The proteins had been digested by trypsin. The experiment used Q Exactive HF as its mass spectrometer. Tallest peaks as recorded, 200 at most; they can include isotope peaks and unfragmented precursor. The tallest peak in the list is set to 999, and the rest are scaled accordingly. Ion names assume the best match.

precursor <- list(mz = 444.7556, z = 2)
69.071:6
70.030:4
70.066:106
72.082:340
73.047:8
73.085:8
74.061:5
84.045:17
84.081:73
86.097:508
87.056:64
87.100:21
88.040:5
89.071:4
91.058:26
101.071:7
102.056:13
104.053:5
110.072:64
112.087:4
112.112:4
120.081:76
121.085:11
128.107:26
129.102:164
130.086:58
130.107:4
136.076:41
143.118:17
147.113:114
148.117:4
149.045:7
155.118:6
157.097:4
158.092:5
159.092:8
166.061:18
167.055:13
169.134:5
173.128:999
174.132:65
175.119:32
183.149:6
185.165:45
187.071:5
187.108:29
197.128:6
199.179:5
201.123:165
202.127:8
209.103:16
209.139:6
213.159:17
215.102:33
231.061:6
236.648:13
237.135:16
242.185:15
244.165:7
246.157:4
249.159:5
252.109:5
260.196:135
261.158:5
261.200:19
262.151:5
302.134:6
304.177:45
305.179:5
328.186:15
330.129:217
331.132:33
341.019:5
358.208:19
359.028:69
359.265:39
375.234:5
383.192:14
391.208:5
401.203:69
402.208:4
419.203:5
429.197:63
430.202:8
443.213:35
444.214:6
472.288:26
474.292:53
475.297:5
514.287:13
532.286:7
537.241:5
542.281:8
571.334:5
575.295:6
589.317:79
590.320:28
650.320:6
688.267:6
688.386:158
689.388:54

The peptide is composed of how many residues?
Peptide length = 8 residues.

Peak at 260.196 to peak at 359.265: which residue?
The spacing comes out at 99.069. That corresponds to valine (V), residue mass 99.068.

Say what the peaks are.
147.113: y1
260.196: y2
359.265: y3
474.292: y4
589.317: y5
688.386: y6
201.123: b2
129.102: y1-H2O
130.086: y1-NH3
242.185: y2-H2O
173.128: a2
185.165: internal LV-CO
187.108: internal VD-CO
213.159: internal LV
215.102: internal VD
231.061: internal DD
328.186: internal LVD
330.129: internal VDD
429.197: internal VDDV
443.213: internal LVDD
72.082: V immonium
84.081: K-NH3 immonium
86.097: L/I immonium
88.040: D immonium
73.085: V immonium isotope
87.100: L/I immonium isotope
130.107: y1-H2O isotope
148.117: y1 isotope
174.132: a2 isotope
202.127: b2 isotope
261.200: y2 isotope
331.132: internal VDD isotope
430.202: internal VDDV isotope
444.214: internal LVDD isotope
475.297: y4 isotope
590.320: y5 isotope
689.388: y6 isotope

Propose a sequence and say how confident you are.
SLVDDVLK (confidence 99%)

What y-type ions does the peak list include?
y1, y2, y3, y4, y5 and y6.